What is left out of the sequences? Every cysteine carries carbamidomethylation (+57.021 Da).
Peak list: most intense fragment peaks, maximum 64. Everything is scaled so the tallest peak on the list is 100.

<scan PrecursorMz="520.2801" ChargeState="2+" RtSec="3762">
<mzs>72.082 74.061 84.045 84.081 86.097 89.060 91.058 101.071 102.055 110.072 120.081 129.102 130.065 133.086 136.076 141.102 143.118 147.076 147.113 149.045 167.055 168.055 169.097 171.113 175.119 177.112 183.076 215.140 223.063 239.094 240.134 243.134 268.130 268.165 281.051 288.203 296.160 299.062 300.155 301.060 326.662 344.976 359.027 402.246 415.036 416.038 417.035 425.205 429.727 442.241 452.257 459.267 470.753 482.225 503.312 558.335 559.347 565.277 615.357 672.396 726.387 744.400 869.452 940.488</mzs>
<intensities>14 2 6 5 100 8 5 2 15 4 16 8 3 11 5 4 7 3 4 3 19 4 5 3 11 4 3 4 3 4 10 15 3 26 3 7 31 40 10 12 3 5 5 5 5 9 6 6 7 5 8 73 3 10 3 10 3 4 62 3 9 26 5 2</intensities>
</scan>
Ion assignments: 175.119 is y1, 288.203 is y2, 402.246 is y3, 459.267 is y4, 558.335 is y5, 615.357 is y6, 744.400 is y7, 183.076 is b2, 296.160 is b3, 425.205 is b4, 482.225 is b5, 442.241 is y4-NH3, 726.387 is y7-H2O, 84.045 is a1, 268.165 is a3, 215.140 is IE-CO internal, 243.134 is IE internal, 300.155 is IEG internal, 72.082 is imm. V, 86.097 is imm. L/I, 101.071 is imm. Q, 102.055 is imm. E
First choice: [-17.0265]-QAIEGVGNLR (prob. 99%)
Modified residues: cyclisation to pyroglutamate on the N-terminus
Monoisotopic mass: 1038.5458 Da
Cleavages seen: 8 of 9
Source protein: Transcription elongation factor SPT5 (SUPT5H, O00267)

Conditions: Sample from Homo sapiens. The digest was prepared with trypsin. These are HCD spectra.